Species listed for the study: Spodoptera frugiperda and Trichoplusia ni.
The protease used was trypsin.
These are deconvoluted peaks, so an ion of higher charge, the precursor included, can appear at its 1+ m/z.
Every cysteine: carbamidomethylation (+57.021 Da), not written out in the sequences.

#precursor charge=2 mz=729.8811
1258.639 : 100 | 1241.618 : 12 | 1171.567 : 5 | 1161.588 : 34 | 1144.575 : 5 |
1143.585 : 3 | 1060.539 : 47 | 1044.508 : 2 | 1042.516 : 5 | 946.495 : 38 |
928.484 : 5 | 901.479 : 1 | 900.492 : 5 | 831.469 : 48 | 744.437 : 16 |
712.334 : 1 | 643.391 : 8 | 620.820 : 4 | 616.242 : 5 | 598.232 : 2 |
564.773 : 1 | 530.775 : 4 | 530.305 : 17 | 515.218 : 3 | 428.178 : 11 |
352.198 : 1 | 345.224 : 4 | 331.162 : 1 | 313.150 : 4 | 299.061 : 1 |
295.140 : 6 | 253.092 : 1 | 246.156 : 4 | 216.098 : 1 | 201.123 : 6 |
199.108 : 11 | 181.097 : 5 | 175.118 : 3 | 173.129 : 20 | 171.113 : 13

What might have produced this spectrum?
TVPTNN[+0.9840]STIGQVAR
Confidence: confident, 99%
Other candidates: -

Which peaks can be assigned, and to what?
171.11: IG internal, 173.13: a(2), 175.12: y(1), 181.10: PT-H2O internal, 199.11: PT internal, 201.12: b(2), 216.10: TN internal, 246.16: y(2), 295.14: PTN-H2O internal, 313.15: PTN internal, 345.22: y(3), 428.18: PTNN[+0.9840] internal, 530.31: y(5), 530.78: y(10)^2, 620.82: y(12)-H2O^2, 643.39: y(6), 744.44: y(7), 831.47: y(8), 928.48: y(9)-H2O, 946.50: y(9), 1060.54: y(10), 1143.59: y(11)-H2O, 1161.59: y(11), 1241.62: y(12)-NH3, 1258.64: y(12)

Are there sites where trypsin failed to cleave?
Zero missed sites.

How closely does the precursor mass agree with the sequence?
Error +0.2 ppm vs. calculated m/z 729.8810.

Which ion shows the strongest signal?
The ion observed at m/z 1258.639 is y(12). It represents the last 12 residues (PTNNSTIGQVAR), charge 1+.

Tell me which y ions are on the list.
y1, y2, y3, y5, y6, y7, y8, y9, y10, y11 and y12.